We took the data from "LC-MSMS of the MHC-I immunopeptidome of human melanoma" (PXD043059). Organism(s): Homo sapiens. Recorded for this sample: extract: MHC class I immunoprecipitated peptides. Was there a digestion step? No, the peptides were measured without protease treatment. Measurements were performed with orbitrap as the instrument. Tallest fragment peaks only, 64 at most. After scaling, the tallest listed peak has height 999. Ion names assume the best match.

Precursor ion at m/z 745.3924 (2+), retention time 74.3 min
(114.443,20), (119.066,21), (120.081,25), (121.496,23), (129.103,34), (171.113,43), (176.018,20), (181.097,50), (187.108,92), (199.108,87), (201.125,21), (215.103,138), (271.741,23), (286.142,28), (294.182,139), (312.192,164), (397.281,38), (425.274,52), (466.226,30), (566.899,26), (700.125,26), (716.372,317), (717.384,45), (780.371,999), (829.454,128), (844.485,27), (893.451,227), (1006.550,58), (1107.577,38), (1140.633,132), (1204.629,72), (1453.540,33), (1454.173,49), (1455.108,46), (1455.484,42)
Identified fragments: 780.371 -> y6 | 893.451 -> y7 | 1006.550 -> y8 | 1107.577 -> y9 | 1204.629 -> y10 | 215.103 -> b2 | 286.142 -> b3 | 716.372 -> y6-CH4SO | 829.454 -> y7-CH4SO | 1140.633 -> y10-CH4SO | 466.226 -> b5-H2O | 187.108 -> a2 | 171.113 -> internal VA | 181.097 -> internal PT-H2O | 199.108 -> internal PT | 294.182 -> internal PTI-H2O | 312.192 -> internal PTI | 425.274 -> internal PTII
Peptide matches:
- DVAPTIIPTPM[+15.9949]YR	99%
Modified residues: oxidation on M11 | Formula: C67H108N16O20S | Calculated monoisotopic mass: 1488.7647 Da | Error: +3.8 ppm | Protein: Cadherin-3 (CDH3, P22223) | Residues: 733-745 | Measured neutral mass: 1488.770 Da